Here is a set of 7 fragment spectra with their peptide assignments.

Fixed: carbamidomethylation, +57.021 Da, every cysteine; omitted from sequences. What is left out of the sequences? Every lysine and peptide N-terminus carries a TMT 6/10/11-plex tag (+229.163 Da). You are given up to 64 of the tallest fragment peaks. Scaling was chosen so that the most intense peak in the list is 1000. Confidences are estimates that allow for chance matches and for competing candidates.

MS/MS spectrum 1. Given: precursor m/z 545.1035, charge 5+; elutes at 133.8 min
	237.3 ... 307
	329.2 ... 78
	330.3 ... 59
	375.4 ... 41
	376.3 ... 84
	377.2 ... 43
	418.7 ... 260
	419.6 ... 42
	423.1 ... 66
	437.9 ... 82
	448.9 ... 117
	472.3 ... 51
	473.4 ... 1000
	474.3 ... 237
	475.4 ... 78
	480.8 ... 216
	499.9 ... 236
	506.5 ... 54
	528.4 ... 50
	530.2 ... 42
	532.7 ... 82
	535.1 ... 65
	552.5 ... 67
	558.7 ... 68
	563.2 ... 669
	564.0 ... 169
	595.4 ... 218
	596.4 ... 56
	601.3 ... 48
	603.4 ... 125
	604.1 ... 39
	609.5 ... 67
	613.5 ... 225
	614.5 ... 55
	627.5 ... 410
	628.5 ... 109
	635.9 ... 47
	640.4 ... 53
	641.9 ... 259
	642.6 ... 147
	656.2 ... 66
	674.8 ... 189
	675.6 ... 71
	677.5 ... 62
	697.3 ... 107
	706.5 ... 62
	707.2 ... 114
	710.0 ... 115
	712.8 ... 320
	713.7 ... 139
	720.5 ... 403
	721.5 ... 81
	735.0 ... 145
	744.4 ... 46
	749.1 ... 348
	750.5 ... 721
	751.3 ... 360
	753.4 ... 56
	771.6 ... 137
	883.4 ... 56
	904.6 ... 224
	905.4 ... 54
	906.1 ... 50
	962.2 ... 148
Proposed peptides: {"FSMPGFKGEGPDVDVNLPK": "secure, 99%"}
Matched intensity: 42%
Protein match: Neuroblast differentiation-associated protein AHNAK (AHNAK, Q09666)
Neutral mass: 2720.481 Da
Peak labels:
	237.3 ... 307 "y2++"
	329.2 ... 78 "?"
	330.3 ... 59 "?"
	375.4 ... 41 "?"
	376.3 ... 84 "y1"
	377.2 ... 43 "?"
	418.7 ... 260 "?"
	419.6 ... 42 "?"
	423.1 ... 66 "?"
	437.9 ... 82 "?"
	448.9 ... 117 "?"
	472.3 ... 51 "?"
	473.4 ... 1000 "y2"
	474.3 ... 237 "y2 isotope"
	475.4 ... 78 "?"
	480.8 ... 216 "?"
	499.9 ... 236 "?"
	506.5 ... 54 "?"
	528.4 ... 50 "?"
	530.2 ... 42 "?"
	532.7 ... 82 "?"
	535.1 ... 65 "?"
	552.5 ... 67 "?"
	558.7 ... 68 "?"
	563.2 ... 669 "?"
	564.0 ... 169 "?"
	595.4 ... 218 "b3"
	596.4 ... 56 "b3 isotope"
	601.3 ... 48 "?"
	603.4 ... 125 "?"
	604.1 ... 39 "?"
	609.5 ... 67 "?"
	613.5 ... 225 "y9++"
	614.5 ... 55 "?"
	627.5 ... 410 "b7++"
	628.5 ... 109 "?"
	635.9 ... 47 "?"
	640.4 ... 53 "?"
	641.9 ... 259 "y10++"
	642.6 ... 147 "?"
	656.2 ... 66 "?"
	674.8 ... 189 "?"
	675.6 ... 71 "?"
	677.5 ... 62 "?"
	697.3 ... 107 "?"
	706.5 ... 62 "y11++"
	707.2 ... 114 "?"
	710.0 ... 115 "y16+++"
	712.8 ... 320 "?"
	713.7 ... 139 "?"
	720.5 ... 403 "b9++"
	721.5 ... 81 "?"
	735.0 ... 145 "y12++"
	744.4 ... 46 "?"
	749.1 ... 348 "b10++"
	750.5 ... 721 "?"
	751.3 ... 360 "?"
	753.4 ... 56 "?"
	771.6 ... 137 "?"
	883.4 ... 56 "?"
	904.6 ... 224 "b13++ or y13-H2O++"
	905.4 ... 54 "?"
	906.1 ... 50 "?"
	962.2 ... 148 "b14++"

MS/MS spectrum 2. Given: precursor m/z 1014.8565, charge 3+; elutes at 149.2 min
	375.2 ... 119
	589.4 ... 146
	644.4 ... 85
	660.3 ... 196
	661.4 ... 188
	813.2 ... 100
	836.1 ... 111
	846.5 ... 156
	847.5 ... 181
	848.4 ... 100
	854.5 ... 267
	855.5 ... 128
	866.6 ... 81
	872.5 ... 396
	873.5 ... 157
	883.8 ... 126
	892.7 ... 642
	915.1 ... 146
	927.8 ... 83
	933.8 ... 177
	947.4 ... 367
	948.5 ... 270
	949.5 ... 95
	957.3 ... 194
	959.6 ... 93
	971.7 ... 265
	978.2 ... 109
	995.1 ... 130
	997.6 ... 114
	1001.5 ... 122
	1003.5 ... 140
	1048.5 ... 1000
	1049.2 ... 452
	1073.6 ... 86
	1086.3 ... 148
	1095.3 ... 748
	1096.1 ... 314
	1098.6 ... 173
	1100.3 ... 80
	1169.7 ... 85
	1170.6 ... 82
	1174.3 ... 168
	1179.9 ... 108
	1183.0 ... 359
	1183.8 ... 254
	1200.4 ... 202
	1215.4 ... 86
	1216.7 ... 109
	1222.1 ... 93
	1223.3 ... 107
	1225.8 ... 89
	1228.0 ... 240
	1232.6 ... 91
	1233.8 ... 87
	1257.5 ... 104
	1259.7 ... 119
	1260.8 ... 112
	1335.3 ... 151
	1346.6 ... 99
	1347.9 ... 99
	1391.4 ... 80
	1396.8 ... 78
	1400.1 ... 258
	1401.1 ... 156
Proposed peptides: {"TLRDIETFYNTSIEEM[Oxidation]PLNVADLI": "probable, 90%"}
Matched intensity: 26%
Protein match: Eukaryotic initiation factor 4A-I (EIF4A1, P60842)
Neutral mass: 3041.548 Da
Peak labels:
	375.2 ... 119 "?"
	589.4 ... 146 "?"
	644.4 ... 85 "y6"
	660.3 ... 196 "?"
	661.4 ... 188 "?"
	813.2 ... 100 "?"
	836.1 ... 111 "b12++"
	846.5 ... 156 "?"
	847.5 ... 181 "?"
	848.4 ... 100 "?"
	854.5 ... 267 "y8"
	855.5 ... 128 "y8 isotope"
	866.6 ... 81 "?"
	872.5 ... 396 "?"
	873.5 ... 157 "?"
	883.8 ... 126 "?"
	892.7 ... 642 "b13++"
	915.1 ... 146 "?"
	927.8 ... 83 "?"
	933.8 ... 177 "?"
	947.4 ... 367 "?"
	948.5 ... 270 "?"
	949.5 ... 95 "?"
	957.3 ... 194 "b14++"
	959.6 ... 93 "?"
	971.7 ... 265 "?"
	978.2 ... 109 "?"
	995.1 ... 130 "?"
	997.6 ... 114 "?"
	1001.5 ... 122 "y9"
	1003.5 ... 140 "?"
	1048.5 ... 1000 "?"
	1049.2 ... 452 "?"
	1073.6 ... 86 "?"
	1086.3 ... 148 "?"
	1095.3 ... 748 "b16++"
	1096.1 ... 314 "?"
	1098.6 ... 173 "?"
	1100.3 ... 80 "?"
	1169.7 ... 85 "?"
	1170.6 ... 82 "?"
	1174.3 ... 168 "?"
	1179.9 ... 108 "?"
	1183.0 ... 359 "?"
	1183.8 ... 254 "?"
	1200.4 ... 202 "b18++"
	1215.4 ... 86 "?"
	1216.7 ... 109 "?"
	1222.1 ... 93 "?"
	1223.3 ... 107 "?"
	1225.8 ... 89 "?"
	1228.0 ... 240 "?"
	1232.6 ... 91 "?"
	1233.8 ... 87 "?"
	1257.5 ... 104 "b19++"
	1259.7 ... 119 "y11"
	1260.8 ... 112 "y11 isotope"
	1335.3 ... 151 "?"
	1346.6 ... 99 "?"
	1347.9 ... 99 "?"
	1391.4 ... 80 "?"
	1396.8 ... 78 "?"
	1400.1 ... 258 "b22++"
	1401.1 ... 156 "?"

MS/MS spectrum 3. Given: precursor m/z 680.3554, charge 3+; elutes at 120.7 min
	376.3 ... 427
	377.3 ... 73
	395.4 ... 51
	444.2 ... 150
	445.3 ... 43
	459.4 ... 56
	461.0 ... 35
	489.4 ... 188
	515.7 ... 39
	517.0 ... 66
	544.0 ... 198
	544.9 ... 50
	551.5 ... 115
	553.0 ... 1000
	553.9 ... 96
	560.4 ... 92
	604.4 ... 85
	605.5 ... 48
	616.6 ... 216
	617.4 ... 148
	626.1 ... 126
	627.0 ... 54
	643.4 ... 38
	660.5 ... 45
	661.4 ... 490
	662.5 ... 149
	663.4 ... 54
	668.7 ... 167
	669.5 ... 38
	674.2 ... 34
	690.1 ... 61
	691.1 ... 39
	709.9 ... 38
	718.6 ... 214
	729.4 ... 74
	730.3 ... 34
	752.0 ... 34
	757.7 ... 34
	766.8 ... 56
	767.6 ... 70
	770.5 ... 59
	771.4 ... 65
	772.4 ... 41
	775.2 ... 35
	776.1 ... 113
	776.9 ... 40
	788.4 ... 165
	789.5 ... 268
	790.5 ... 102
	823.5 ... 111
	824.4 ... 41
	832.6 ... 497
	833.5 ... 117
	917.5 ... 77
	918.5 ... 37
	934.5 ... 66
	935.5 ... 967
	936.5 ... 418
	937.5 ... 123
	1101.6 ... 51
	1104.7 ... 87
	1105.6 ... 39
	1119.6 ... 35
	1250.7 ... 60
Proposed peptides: {"VEADGSFPSMQGDLK": "secure, 99%"}
Matched intensity: 73%
Protein match: Protein AHNAK2 (AHNAK2, Q8IVF2)
Neutral mass: 2038.044 Da
Peak labels:
	376.3 ... 427 "y1"
	377.3 ... 73 "y1 isotope"
	395.4 ... 51 "?"
	444.2 ... 150 "?"
	445.3 ... 43 "?"
	459.4 ... 56 "?"
	461.0 ... 35 "?"
	489.4 ... 188 "y2"
	515.7 ... 39 "?"
	517.0 ... 66 "b8++"
	544.0 ... 198 "y8-H2O++"
	544.9 ... 50 "?"
	551.5 ... 115 "b9-H2O++"
	553.0 ... 1000 "y8++"
	553.9 ... 96 "?"
	560.4 ... 92 "b9++"
	604.4 ... 85 "y3"
	605.5 ... 48 "?"
	616.6 ... 216 "?"
	617.4 ... 148 "?"
	626.1 ... 126 "b10++"
	627.0 ... 54 "?"
	643.4 ... 38 "y4-H2O"
	660.5 ... 45 "?"
	661.4 ... 490 "y4"
	662.5 ... 149 "y4 isotope"
	663.4 ... 54 "?"
	668.7 ... 167 "?"
	669.5 ... 38 "?"
	674.2 ... 34 "?"
	690.1 ... 61 "?"
	691.1 ... 39 "?"
	709.9 ... 38 "?"
	718.6 ... 214 "b12++"
	729.4 ... 74 "?"
	730.3 ... 34 "?"
	752.0 ... 34 "?"
	757.7 ... 34 "?"
	766.8 ... 56 "?"
	767.6 ... 70 "?"
	770.5 ... 59 "b6-H2O"
	771.4 ... 65 "?"
	772.4 ... 41 "?"
	775.2 ... 35 "?"
	776.1 ... 113 "b13++"
	776.9 ... 40 "?"
	788.4 ... 165 "b6"
	789.5 ... 268 "y5"
	790.5 ... 102 "y5 isotope"
	823.5 ... 111 "b14-H2O++"
	824.4 ... 41 "?"
	832.6 ... 497 "b14++"
	833.5 ... 117 "?"
	917.5 ... 77 "b7-H2O"
	918.5 ... 37 "b7-H2O isotope"
	934.5 ... 66 "?"
	935.5 ... 967 "b7"
	936.5 ... 418 "b7 isotope"
	937.5 ... 123 "?"
	1101.6 ... 51 "b9-H2O"
	1104.7 ... 87 "y8"
	1105.6 ... 39 "y8 isotope"
	1119.6 ... 35 "b9"
	1250.7 ... 60 "b10"

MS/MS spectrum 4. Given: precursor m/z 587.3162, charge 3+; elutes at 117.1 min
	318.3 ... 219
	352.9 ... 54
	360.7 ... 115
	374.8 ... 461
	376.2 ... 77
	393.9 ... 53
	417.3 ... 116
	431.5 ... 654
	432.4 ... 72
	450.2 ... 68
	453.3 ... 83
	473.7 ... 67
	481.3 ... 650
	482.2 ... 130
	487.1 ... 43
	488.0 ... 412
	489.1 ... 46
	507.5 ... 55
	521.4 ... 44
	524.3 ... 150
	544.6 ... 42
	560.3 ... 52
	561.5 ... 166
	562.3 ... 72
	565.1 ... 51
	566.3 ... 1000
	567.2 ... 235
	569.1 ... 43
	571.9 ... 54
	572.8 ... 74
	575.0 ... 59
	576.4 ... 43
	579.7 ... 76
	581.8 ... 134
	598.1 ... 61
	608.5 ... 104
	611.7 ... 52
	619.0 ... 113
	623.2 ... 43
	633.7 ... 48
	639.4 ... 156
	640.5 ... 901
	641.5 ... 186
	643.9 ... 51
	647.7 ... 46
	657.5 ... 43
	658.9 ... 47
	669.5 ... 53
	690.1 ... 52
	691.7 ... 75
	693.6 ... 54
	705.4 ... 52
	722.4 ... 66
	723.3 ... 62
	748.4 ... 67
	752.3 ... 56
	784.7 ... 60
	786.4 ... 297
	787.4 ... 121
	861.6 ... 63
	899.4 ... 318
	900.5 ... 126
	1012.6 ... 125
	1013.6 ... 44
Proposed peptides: {"NHPGLLLM[Oxidation]DTTFR": "secure, 99%"}
Matched intensity: 58%
Protein match: Pyruvate carboxylase, mitochondrial (PC, P11498)
Neutral mass: 1758.927 Da
Peak labels:
	318.3 ... 219 "b4++"
	352.9 ... 54 "?"
	360.7 ... 115 "?"
	374.8 ... 461 "b5++"
	376.2 ... 77 "?"
	393.9 ... 53 "?"
	417.3 ... 116 "?"
	431.5 ... 654 "b6++"
	432.4 ... 72 "?"
	450.2 ... 68 "y7++"
	453.3 ... 83 "a2"
	473.7 ... 67 "?"
	481.3 ... 650 "b2"
	482.2 ... 130 "b2 isotope"
	487.1 ... 43 "?"
	488.0 ... 412 "b7++"
	489.1 ... 46 "?"
	507.5 ... 55 "?"
	521.4 ... 44 "?"
	524.3 ... 150 "y4"
	544.6 ... 42 "?"
	560.3 ... 52 "?"
	561.5 ... 166 "b8++"
	562.3 ... 72 "?"
	565.1 ... 51 "?"
	566.3 ... 1000 "?"
	567.2 ... 235 "?"
	569.1 ... 43 "?"
	571.9 ... 54 "?"
	572.8 ... 74 "?"
	575.0 ... 59 "?"
	576.4 ... 43 "?"
	579.7 ... 76 "?"
	581.8 ... 134 "?"
	598.1 ... 61 "?"
	608.5 ... 104 "?"
	611.7 ... 52 "?"
	619.0 ... 113 "b9++"
	623.2 ... 43 "?"
	633.7 ... 48 "?"
	639.4 ... 156 "y5"
	640.5 ... 901 "y11++"
	641.5 ... 186 "?"
	643.9 ... 51 "?"
	647.7 ... 46 "?"
	657.5 ... 43 "?"
	658.9 ... 47 "?"
	669.5 ... 53 "b10++"
	690.1 ... 52 "?"
	691.7 ... 75 "?"
	693.6 ... 54 "?"
	705.4 ... 52 "?"
	722.4 ... 66 "?"
	723.3 ... 62 "?"
	748.4 ... 67 "b5"
	752.3 ... 56 "?"
	784.7 ... 60 "?"
	786.4 ... 297 "y6"
	787.4 ... 121 "y6 isotope"
	861.6 ... 63 "b6"
	899.4 ... 318 "y7"
	900.5 ... 126 "y7 isotope"
	1012.6 ... 125 "y8"
	1013.6 ... 44 "y8 isotope"

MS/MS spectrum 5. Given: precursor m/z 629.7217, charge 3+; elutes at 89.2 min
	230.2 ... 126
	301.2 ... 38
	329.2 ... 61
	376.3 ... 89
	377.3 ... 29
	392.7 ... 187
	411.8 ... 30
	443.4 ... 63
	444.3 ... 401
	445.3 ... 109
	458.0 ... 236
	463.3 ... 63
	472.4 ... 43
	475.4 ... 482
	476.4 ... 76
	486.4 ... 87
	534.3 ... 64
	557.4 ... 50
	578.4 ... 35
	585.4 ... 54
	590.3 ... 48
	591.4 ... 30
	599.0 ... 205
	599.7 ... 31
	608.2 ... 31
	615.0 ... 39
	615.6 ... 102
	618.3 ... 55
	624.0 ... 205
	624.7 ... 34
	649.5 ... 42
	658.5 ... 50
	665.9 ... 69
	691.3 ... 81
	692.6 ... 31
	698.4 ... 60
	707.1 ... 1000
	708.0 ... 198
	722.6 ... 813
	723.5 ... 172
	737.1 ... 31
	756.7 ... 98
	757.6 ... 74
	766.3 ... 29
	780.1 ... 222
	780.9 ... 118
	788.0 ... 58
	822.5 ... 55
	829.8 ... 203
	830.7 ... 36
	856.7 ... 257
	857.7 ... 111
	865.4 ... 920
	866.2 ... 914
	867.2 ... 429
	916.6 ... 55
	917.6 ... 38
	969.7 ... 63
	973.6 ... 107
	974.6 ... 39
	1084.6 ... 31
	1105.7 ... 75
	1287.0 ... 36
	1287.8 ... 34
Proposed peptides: {"VDLKGPQTDVK": "secure, 99%"}
Matched intensity: 48%
Protein match: Protein AHNAK2 (AHNAK2, Q8IVF2)
Neutral mass: 1886.143 Da
Peak labels:
	230.2 ... 126 "?"
	301.2 ... 38 "a1"
	329.2 ... 61 "b1"
	376.3 ... 89 "y1"
	377.3 ... 29 "y1 isotope"
	392.7 ... 187 "?"
	411.8 ... 30 "?"
	443.4 ... 63 "?"
	444.3 ... 401 "b2"
	445.3 ... 109 "b2 isotope"
	458.0 ... 236 "b4++"
	463.3 ... 63 "?"
	472.4 ... 43 "?"
	475.4 ... 482 "y2"
	476.4 ... 76 "y2 isotope"
	486.4 ... 87 "b5++"
	534.3 ... 64 "?"
	557.4 ... 50 "b3"
	578.4 ... 35 "?"
	585.4 ... 54 "?"
	590.3 ... 48 "?"
	591.4 ... 30 "?"
	599.0 ... 205 "b7++"
	599.7 ... 31 "?"
	608.2 ... 31 "?"
	615.0 ... 39 "?"
	615.6 ... 102 "?"
	618.3 ... 55 "?"
	624.0 ... 205 "prec-H2O+++"
	624.7 ... 34 "?"
	649.5 ... 42 "b8++"
	658.5 ... 50 "?"
	665.9 ... 69 "y8++"
	691.3 ... 81 "y4"
	692.6 ... 31 "?"
	698.4 ... 60 "?"
	707.1 ... 1000 "b9++"
	708.0 ... 198 "?"
	722.6 ... 813 "y9++"
	723.5 ... 172 "?"
	737.1 ... 31 "?"
	756.7 ... 98 "b10++"
	757.6 ... 74 "?"
	766.3 ... 29 "?"
	780.1 ... 222 "y10++"
	780.9 ... 118 "?"
	788.0 ... 58 "?"
	822.5 ... 55 "?"
	829.8 ... 203 "?"
	830.7 ... 36 "?"
	856.7 ... 257 "?"
	857.7 ... 111 "?"
	865.4 ... 920 "?"
	866.2 ... 914 "?"
	867.2 ... 429 "?"
	916.6 ... 55 "y6"
	917.6 ... 38 "y6 isotope"
	969.7 ... 63 "?"
	973.6 ... 107 "y7"
	974.6 ... 39 "y7 isotope"
	1084.6 ... 31 "?"
	1105.7 ... 75 "?"
	1287.0 ... 36 "?"
	1287.8 ... 34 "?"

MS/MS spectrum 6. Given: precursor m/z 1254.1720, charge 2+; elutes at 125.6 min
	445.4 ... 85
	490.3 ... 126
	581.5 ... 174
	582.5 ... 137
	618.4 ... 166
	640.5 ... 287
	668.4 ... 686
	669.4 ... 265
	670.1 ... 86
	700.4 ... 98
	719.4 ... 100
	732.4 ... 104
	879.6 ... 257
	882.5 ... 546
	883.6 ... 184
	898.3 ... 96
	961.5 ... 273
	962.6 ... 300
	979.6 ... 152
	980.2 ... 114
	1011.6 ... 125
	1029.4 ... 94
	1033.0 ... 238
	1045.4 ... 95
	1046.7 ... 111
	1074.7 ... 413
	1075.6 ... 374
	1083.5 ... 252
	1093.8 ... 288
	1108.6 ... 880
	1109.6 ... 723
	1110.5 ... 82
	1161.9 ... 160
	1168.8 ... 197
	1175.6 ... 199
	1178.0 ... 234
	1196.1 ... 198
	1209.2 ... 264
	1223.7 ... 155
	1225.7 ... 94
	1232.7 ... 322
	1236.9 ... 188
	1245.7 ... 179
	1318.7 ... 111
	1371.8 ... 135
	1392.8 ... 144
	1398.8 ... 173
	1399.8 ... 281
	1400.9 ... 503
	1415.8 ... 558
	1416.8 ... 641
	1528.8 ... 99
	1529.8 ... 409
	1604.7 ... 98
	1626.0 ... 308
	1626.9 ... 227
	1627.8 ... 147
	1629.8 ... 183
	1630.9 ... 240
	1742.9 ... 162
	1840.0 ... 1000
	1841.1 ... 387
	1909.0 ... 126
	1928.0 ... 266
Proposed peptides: {"ITHSPLTICFPEYTGANK": "secure, 99%"}
Matched intensity: 50%
Protein match: Guanine nucleotide-binding protein G(i) subunit alpha-2 (GNAI2, P04899)
Neutral mass: 2506.329 Da
Peak labels:
	445.4 ... 85 "?"
	490.3 ... 126 "y2"
	581.5 ... 174 "b3"
	582.5 ... 137 "?"
	618.4 ... 166 "y4"
	640.5 ... 287 "a4"
	668.4 ... 686 "b4"
	669.4 ... 265 "b4 isotope"
	670.1 ... 86 "?"
	700.4 ... 98 "?"
	719.4 ... 100 "y5"
	732.4 ... 104 "?"
	879.6 ... 257 "?"
	882.5 ... 546 "y6"
	883.6 ... 184 "y6 isotope"
	898.3 ... 96 "?"
	961.5 ... 273 "?"
	962.6 ... 300 "?"
	979.6 ... 152 "b7"
	980.2 ... 114 "?"
	1011.6 ... 125 "y7"
	1029.4 ... 94 "?"
	1033.0 ... 238 "?"
	1045.4 ... 95 "?"
	1046.7 ... 111 "?"
	1074.7 ... 413 "b8-H2O"
	1075.6 ... 374 "?"
	1083.5 ... 252 "?"
	1093.8 ... 288 "?"
	1108.6 ... 880 "y8"
	1109.6 ... 723 "y8 isotope"
	1110.5 ... 82 "?"
	1161.9 ... 160 "?"
	1168.8 ... 197 "?"
	1175.6 ... 199 "?"
	1178.0 ... 234 "?"
	1196.1 ... 198 "?"
	1209.2 ... 264 "?"
	1223.7 ... 155 "?"
	1225.7 ... 94 "?"
	1232.7 ... 322 "?"
	1236.9 ... 188 "?"
	1245.7 ... 179 "?"
	1318.7 ... 111 "?"
	1371.8 ... 135 "?"
	1392.8 ... 144 "?"
	1398.8 ... 173 "?"
	1399.8 ... 281 "b10"
	1400.9 ... 503 "?"
	1415.8 ... 558 "y10"
	1416.8 ... 641 "?"
	1528.8 ... 99 "y11"
	1529.8 ... 409 "?"
	1604.7 ... 98 "?"
	1626.0 ... 308 "b12"
	1626.9 ... 227 "b12 isotope"
	1627.8 ... 147 "?"
	1629.8 ... 183 "y12"
	1630.9 ... 240 "?"
	1742.9 ... 162 "y13"
	1840.0 ... 1000 "y14"
	1841.1 ... 387 "y14 isotope"
	1909.0 ... 126 "y15-H2O"
	1928.0 ... 266 "?"

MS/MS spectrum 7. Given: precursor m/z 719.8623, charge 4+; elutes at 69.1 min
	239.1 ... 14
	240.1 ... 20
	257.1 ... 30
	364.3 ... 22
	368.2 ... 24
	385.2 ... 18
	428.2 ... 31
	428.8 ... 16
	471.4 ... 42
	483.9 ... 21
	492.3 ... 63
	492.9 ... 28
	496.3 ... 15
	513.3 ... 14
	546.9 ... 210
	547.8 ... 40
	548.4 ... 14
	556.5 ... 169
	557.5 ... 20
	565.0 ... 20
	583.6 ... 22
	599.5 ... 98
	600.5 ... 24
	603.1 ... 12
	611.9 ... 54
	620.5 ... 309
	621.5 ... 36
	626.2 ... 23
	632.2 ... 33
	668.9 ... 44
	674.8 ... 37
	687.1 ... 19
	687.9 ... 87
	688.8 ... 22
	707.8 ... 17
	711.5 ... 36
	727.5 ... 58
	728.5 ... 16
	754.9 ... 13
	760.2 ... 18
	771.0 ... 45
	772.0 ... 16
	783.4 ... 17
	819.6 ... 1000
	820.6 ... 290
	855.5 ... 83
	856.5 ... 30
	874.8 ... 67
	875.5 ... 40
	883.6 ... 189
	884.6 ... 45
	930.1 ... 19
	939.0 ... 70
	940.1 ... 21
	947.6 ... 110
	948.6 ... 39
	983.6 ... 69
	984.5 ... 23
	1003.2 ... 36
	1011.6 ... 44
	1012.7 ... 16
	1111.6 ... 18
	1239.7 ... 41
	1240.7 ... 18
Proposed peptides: {"QLQQQQQQPPSQLCTAPASSHER": "probable, 90%"}
Matched intensity: 62%
Protein match: PALM2-AKAP2 fusion protein (PALM2AKAP2, Q9Y2D5)
Neutral mass: 2875.420 Da
Peak labels:
	239.1 ... 14 "?"
	240.1 ... 20 "?"
	257.1 ... 30 "?"
	364.3 ... 22 "?"
	368.2 ... 24 "?"
	385.2 ... 18 "?"
	428.2 ... 31 "?"
	428.8 ... 16 "?"
	471.4 ... 42 "b2"
	483.9 ... 21 "?"
	492.3 ... 63 "?"
	492.9 ... 28 "?"
	496.3 ... 15 "?"
	513.3 ... 14 "?"
	546.9 ... 210 "y15+++"
	547.8 ... 40 "?"
	548.4 ... 14 "?"
	556.5 ... 169 "b7++"
	557.5 ... 20 "?"
	565.0 ... 20 "?"
	583.6 ... 22 "?"
	599.5 ... 98 "b3"
	600.5 ... 24 "b3 isotope"
	603.1 ... 12 "?"
	611.9 ... 54 "?"
	620.5 ... 309 "b8++"
	621.5 ... 36 "?"
	626.2 ... 23 "?"
	632.2 ... 33 "?"
	668.9 ... 44 "?"
	674.8 ... 37 "?"
	687.1 ... 19 "?"
	687.9 ... 87 "?"
	688.8 ... 22 "?"
	707.8 ... 17 "?"
	711.5 ... 36 "?"
	727.5 ... 58 "b4"
	728.5 ... 16 "b4 isotope"
	754.9 ... 13 "?"
	760.2 ... 18 "?"
	771.0 ... 45 "y14++"
	772.0 ... 16 "?"
	783.4 ... 17 "?"
	819.6 ... 1000 "y15++"
	820.6 ... 290 "?"
	855.5 ... 83 "b5"
	856.5 ... 30 "b5 isotope"
	874.8 ... 67 "?"
	875.5 ... 40 "?"
	883.6 ... 189 "y16++"
	884.6 ... 45 "?"
	930.1 ... 19 "?"
	939.0 ... 70 "?"
	940.1 ... 21 "?"
	947.6 ... 110 "y17++"
	948.6 ... 39 "?"
	983.6 ... 69 "b6"
	984.5 ... 23 "b6 isotope"
	1003.2 ... 36 "?"
	1011.6 ... 44 "y18++"
	1012.7 ... 16 "?"
	1111.6 ... 18 "?"
	1239.7 ... 41 "b8"
	1240.7 ... 18 "b8 isotope"

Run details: Organism of origin: Homo sapiens. Peptides were generated by digestion with trypsin. Precursors were fragmented using CID; instrument: Orbitrap Fusion. Fragment m/z values are accurate only to about 0.5.